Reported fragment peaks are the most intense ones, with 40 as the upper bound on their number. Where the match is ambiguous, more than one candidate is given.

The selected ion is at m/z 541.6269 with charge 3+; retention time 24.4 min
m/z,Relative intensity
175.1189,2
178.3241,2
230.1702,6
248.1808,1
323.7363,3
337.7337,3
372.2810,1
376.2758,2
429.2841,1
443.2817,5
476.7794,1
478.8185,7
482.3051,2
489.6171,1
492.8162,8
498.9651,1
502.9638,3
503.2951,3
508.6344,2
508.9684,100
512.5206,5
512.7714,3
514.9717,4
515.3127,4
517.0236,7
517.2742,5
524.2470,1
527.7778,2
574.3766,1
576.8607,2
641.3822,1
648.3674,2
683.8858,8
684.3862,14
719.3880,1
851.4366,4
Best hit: [+229.1629]-SK[+229.1629]PNVPAES[+79.9663]R (confident)
Monoisotopic mass: 1621.8595 Da | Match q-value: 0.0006 | Source protein: Serine/arginine-rich splicing factor 4 (Srsf4, Q8VE97) | Protein's organism: Mus musculus | Residues the ladder does not order: S1-K2, P3-N4, P6-A7
What each peak is: 508.97: parent-H3PO4^3; 492.82: b5^2; 230.17: whole tag; 443.28: b4^2; 851.44: y8-H3PO4; 337.73: b2^2; 576.86: b7^2; 175.12: y1; 641.38: b8^2

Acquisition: The sample derives from Mus musculus. Recorded for this sample: strain: C57BL/6J; material: quadriceps muscle; extract: TiO2 phosphopeptide enrichment (acetyl-lysine flow-through); sex: male; mixed groups: young, aged, aged + Corylin, pooled reference. For digestion, trypsin was used. Instrument | Orbitrap Fusion Lumos.